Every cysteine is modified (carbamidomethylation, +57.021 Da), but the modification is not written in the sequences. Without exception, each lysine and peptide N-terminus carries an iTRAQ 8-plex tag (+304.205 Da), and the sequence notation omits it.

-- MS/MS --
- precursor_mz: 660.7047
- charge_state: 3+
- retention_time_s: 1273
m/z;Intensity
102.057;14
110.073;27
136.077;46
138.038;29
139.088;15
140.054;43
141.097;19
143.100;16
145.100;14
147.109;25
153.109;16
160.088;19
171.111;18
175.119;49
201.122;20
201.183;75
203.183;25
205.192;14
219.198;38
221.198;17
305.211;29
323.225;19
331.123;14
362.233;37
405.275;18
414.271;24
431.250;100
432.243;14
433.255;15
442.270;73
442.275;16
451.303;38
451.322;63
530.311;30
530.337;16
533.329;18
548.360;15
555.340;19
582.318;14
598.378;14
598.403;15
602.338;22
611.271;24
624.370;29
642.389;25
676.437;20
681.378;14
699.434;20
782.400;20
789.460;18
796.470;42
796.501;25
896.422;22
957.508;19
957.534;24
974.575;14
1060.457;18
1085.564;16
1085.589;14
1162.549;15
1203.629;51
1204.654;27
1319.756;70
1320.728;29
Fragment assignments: 110.073 [imm. H], 305.211 [tag ion], 331.123 [internal-SDQ], 414.271 [a1], 442.270 [b1], 451.322 [y1], 598.378 [y2], 624.370 [b3-H2O], 642.389 [b3], 699.434 [y3], 796.501 [y4], 957.534 [b6], 1085.589 [b7], 1320.728 [y9-H2O]
Best candidate: HLSLSDQVPTFK (prob. 0.99)
Mods: only the fixed ones; Mass error: -19.1 ppm; Intensity explained: 24%; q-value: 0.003; Precursor neutral mass: 1979.092 Da; Residues whose order the peaks leave open: L2-S3, L4-D6

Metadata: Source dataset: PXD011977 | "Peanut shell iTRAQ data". organism=Arachis hypogaea. The sample: run type: fraction series; material: shell; extract: high-pH reversed-phase peptide fraction; itraq channels: mixed treatment conditions. For digestion, trypsin was used. Instrument for these spectra: TripleTOF 5600.